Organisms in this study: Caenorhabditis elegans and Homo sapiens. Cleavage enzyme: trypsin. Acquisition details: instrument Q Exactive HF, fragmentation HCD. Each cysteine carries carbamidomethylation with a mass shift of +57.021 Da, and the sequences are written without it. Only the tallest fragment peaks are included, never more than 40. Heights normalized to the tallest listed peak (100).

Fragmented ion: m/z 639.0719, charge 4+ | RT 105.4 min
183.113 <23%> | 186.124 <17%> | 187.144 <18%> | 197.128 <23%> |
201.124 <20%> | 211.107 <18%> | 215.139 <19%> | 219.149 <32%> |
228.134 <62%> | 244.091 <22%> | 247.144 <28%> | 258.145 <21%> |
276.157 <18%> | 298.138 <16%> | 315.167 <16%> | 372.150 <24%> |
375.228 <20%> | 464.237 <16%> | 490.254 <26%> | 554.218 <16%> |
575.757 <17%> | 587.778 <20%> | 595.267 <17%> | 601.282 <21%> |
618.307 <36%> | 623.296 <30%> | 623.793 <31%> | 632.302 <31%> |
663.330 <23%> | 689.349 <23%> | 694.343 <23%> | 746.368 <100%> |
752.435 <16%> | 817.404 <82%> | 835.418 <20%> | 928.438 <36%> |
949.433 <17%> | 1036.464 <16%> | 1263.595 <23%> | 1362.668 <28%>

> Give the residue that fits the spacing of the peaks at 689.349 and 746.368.
The gap is 57.019, which matches glycine (G), residue mass 57.021.

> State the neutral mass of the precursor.
Take the m/z, subtract 1.00728, multiply what remains by 4, and you get 2552.258 Da.

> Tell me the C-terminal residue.
The residue is lysine (K).

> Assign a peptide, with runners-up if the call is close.
LNSFTERDQTAVFVQAGAQDVEK [0.99]

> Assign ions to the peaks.
211.107 = b2-NH3 | 219.149 = internal VF-CO | 228.134 = b2 | 244.091 = internal DQ | 247.144 = internal VF | 258.145 = y2-H2O | 276.157 = y2 | 298.138 = b3-NH3 | 315.167 = b3 | 372.150 = internal GAQD | 375.228 = y3 | 464.237 = y9-H2O++ | 490.254 = y4 | 587.778 = b10-H2O++ | 601.282 = y5-NH3 | 618.307 = y5 | 623.296 = b11-H2O++ | 623.793 = b11-NH3++ | 632.302 = b11++ | 689.349 = y6 | 746.368 = y7 | 817.404 = y8 | 928.438 = y9-NH3 | 1263.595 = b11 | 1362.668 = b12

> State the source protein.
Cytochrome b-c1 complex subunit 1, mitochondrial (ucr-1, P98080, Caenorhabditis elegans), residues 110 to 132.

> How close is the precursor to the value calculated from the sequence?
Calculated m/z 639.0700 implies an error of +3.1 ppm.